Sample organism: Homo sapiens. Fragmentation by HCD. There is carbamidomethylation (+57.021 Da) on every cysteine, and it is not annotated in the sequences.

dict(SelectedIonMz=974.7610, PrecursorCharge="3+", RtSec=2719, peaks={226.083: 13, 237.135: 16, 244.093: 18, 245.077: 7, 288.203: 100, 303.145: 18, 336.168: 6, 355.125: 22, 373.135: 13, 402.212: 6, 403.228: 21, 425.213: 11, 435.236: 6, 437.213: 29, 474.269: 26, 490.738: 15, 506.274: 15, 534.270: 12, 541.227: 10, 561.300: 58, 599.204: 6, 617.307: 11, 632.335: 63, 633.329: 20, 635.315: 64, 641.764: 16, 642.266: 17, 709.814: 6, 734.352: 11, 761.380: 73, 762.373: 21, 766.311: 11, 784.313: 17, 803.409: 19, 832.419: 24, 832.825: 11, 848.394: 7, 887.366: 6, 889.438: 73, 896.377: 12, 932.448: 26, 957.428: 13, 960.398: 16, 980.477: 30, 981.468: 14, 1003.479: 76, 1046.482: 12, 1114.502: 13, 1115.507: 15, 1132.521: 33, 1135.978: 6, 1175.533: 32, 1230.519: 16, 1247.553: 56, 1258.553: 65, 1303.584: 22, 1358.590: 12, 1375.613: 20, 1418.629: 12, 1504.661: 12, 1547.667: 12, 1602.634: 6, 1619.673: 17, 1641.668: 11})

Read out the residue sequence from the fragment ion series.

Precursor: m/z 974.7610; charge: 3+; neutral mass: 2921.261 Da.

y series | from C-terminus | start H2O + H+ (19.018):
y2 288.203: +269.185 = a gap (could be L/I + R, in either order)
y3 403.228: +115.025 = D
y4 474.269: +71.041 = A
y5 561.300: +87.031 = S
y6 632.335: +71.035 = A
y7 761.380: +129.045 = E
y8 832.419: +71.039 = A
y9 889.438: +57.019 = G
y10 1003.479: +114.041 = N
y11 1132.521: +129.042 = E
y12 1247.553: +115.032 = D
y13 1375.613: +128.060 = Q
y14 1504.661: +129.048 = E
y15 1619.673: +115.012 = D
From the end of the y ladder to the whole peptide (MH+): 1302.60 = a gap (residues unknown)

b series from the N-terminal end, starting value H+ (1.007):
b? 336.168: +335.161 = a gap (residues unknown)
b? 435.236: +99.068 = V
b? 506.274: +71.038 = A
b? 635.315: +129.041 = E
b? 803.409: +168.094 = a gap (could be A + P, in either order)
b? 932.448: +129.039 = E
b? 1046.482: +114.034 = N
b? 1175.533: +129.051 = E
b? 1303.584: +128.051 = Q
b? 1418.629: +115.045 = D
b? 1547.667: +129.038 = E

These steps get as far as [335.161 Da]VAE[168.094 Da]ENEQDEQDENGAEASAD[269.185 Da], leaving the gaps open.

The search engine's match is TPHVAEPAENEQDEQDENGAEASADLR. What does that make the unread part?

335.161 = TPH (calculated 335.159)
168.094 = PA (calculated 168.090)
269.185 = LR (calculated 269.185)
Whole peptide: calculated 2921.255 Da, measured 2921.261.

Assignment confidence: 0.99
Labelled peaks: [(226.083, "int EN-H2O"), (237.135, "int HV"), (244.093, "int EN"), (245.077, "int DE"), (288.203, "y2+"), (336.168, "b3+"), (355.125, "int ENE-H2O"), (373.135, "int ENE"), (402.212, "b8++"), (403.228, "y3+"), (435.236, "b4+"), (437.213, "int HVAE"), (474.269, "y4+"), (506.274, "b5+"), (534.270, "int PHVAE"), (541.227, "int PAENE"), (561.300, "y5+"), (617.307, "b6-H2O+"), (632.335, "y6+"), (635.315, "b6+"), (709.814, "b13++"), (761.380, "y7+"), (803.409, "b8+"), (832.419, "y8+"), (887.366, "b16-NH3++"), (889.438, "y9+"), (932.448, "b9+"), (960.398, "b17++"), (1003.479, "y10+"), (1046.482, "b10+"), (1114.502, "y11-H2O+"), (1115.507, "y11-NH3+"), (1132.521, "y11+"), (1135.978, "y21-NH3++"), (1175.533, "b11+"), (1230.519, "y12-NH3+"), (1247.553, "y12+"), (1303.584, "b12+"), (1358.590, "y13-NH3+"), (1375.613, "y13+"), (1418.629, "b13+"), (1504.661, "y14+"), (1547.667, "b14+"), (1602.634, "y15-NH3+"), (1619.673, "y15+")]